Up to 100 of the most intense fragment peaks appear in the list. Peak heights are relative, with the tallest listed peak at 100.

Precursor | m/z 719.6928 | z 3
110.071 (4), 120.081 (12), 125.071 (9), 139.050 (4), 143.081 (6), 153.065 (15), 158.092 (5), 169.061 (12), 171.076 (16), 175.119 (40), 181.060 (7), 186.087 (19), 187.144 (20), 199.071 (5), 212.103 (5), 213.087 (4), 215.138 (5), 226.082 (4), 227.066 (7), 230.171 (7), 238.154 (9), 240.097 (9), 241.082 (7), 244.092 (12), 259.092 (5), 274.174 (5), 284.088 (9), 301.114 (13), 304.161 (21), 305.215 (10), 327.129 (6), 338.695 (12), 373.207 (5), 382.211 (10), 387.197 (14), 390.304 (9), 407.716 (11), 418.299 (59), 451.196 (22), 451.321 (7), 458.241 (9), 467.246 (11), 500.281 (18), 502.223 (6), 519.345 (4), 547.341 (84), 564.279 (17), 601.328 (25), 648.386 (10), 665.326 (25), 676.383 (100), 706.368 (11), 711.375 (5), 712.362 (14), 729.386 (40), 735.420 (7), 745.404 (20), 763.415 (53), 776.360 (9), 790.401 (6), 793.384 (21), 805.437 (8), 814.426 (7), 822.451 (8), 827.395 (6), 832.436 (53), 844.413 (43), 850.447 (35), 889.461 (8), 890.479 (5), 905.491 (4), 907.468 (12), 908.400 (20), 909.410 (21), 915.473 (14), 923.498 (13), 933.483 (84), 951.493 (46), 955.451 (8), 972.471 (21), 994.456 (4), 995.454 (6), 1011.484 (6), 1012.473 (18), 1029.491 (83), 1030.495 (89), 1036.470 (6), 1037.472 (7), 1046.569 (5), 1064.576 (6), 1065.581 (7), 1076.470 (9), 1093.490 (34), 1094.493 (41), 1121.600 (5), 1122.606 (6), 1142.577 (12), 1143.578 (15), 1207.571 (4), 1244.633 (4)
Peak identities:
676.383	b(3)
1030.495	y(9)-CH4SO iso1
547.341	b(2)
933.483	b(6)-H2O
1029.491	y(9)-CH4SO
418.299	b(1)
832.436	b(5)-H2O
763.415	b(4)
951.493	b(6)
844.413	y(7)-CH4SO
1094.493	y(9) iso1
175.119	y(1)
729.386	y(6)-CH4SO
850.447	b(5)
1093.490	y(9)
601.328	y(5)-CH4SO
665.326	y(5)
451.196	y(3)
304.161	y(2)
972.471	y(8)-CH4SO
793.384	y(6)
187.144	TI-CO internal
745.404	b(4)-H2O
186.087	GQ internal
500.281	y(4)-CH4SO
564.279	y(4)
1143.578	y(10)-CH4SO iso1
387.197	y(3)-CH4SO
923.498	a(6)
301.114	GQD internal
1142.577	y(10)-CH4SO
244.092	QD internal
305.215	cleaved tag
648.386	a(3)
390.304	a(1)
1076.470	y(9)-NH3
776.360	y(6)-NH3
822.451	a(5)
735.420	a(4)
1037.472	y(8) iso1
241.082	EE-H2O internal
1065.581	b(7) iso1
1036.470	y(8)
1064.576	b(7)
1122.606	b(8) iso1
1121.600	b(8)
1046.569	b(7)-H2O
158.092	y(1)-NH3
259.092	EE internal
215.138	TI internal
519.345	a(2)
Sequences that fit:
* [TMTpro]-LEESSTIGQDQTLM[Oxidation]ER | 0.99
Modified residues: a TMTpro tag on the N-terminus and oxidation on M14 | Calculated monoisotopic mass: 2156.0592 Da | Mass error: -1.2 ppm | Explained intensity: 76% | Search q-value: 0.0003 | From protein: SRSF protein kinase 1 (SRPK1, Q96SB4) | Order not fixed by the main ion series: Q9-D10

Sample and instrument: The analysed material came from Homo sapiens. Conditions of this sample: material: cells. The digesting enzyme was trypsin. Fragmented using HCD.